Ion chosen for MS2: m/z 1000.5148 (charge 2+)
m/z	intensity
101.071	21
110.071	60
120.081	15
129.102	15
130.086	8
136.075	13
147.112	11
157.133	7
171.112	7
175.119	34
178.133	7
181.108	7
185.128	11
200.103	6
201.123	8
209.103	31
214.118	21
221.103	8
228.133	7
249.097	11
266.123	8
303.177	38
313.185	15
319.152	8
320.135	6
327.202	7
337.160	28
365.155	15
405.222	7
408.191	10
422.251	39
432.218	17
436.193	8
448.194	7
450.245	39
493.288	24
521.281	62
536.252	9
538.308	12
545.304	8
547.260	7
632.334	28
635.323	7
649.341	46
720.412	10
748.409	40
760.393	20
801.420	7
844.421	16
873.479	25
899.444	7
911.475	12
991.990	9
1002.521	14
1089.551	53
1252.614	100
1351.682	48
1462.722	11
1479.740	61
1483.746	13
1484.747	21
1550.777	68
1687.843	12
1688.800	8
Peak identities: 101.071 = immonium Q; 110.071 = immonium H; 136.075 = immonium Y; 157.133 = a2; 175.119 = y1; 181.108 = HA-28 internal; 185.128 = b2; 200.103 = AQ internal; 201.123 = SL internal; 209.103 = HA internal; 228.133 = QV internal; 266.123 = QH internal; 303.177 = y2; 313.185 = b3; 337.160 = AQH internal; 422.251 = a4; 432.218 = y3; 450.245 = b4; 493.288 = a5; 521.281 = b5; 545.304 = y4; 632.334 = y5; 649.341 = b6; 720.412 = a7; 748.409 = b7; 760.393 = y6; 844.421 = y14(2+); 873.479 = y7; 899.444 = y15-18(2+); 911.475 = b8; 991.990 = prec-17(2+); 1002.521 = y8; 1089.551 = y9; 1252.614 = y10; 1351.682 = y11; 1462.722 = y12-17; 1479.740 = y12; 1550.777 = y13; 1687.843 = y14
Possible peptides:
1. IAQHAQVYSELQSLEQR (prob. 0.99)
Modified residues: none | Molecular formula: C86H138N26O29 | Calculated mass: 1999.0123 Da | Error: +1.4 ppm | Explained intensity: 81% | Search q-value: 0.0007 | Protein match: 2'-phosphotransferase (PCOR1329_LOCUS22109, A0ABN9RP14) | Measured neutral mass: 1999.015 Da | Residues the ladder does not order: I1-A2

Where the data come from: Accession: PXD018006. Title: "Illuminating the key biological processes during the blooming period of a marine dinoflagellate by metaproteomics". This one is from Prorocentrum donghaiense. Sample details: material: cells (field phytoplankton); setting: coastal sea, dinoflagellate bloom area; extract: tryptic peptides, high-pH reversed-phase fraction. Enzyme used for proteolysis: trypsin. Fragmentation by HCD; spectra measured on Q Exactive HF.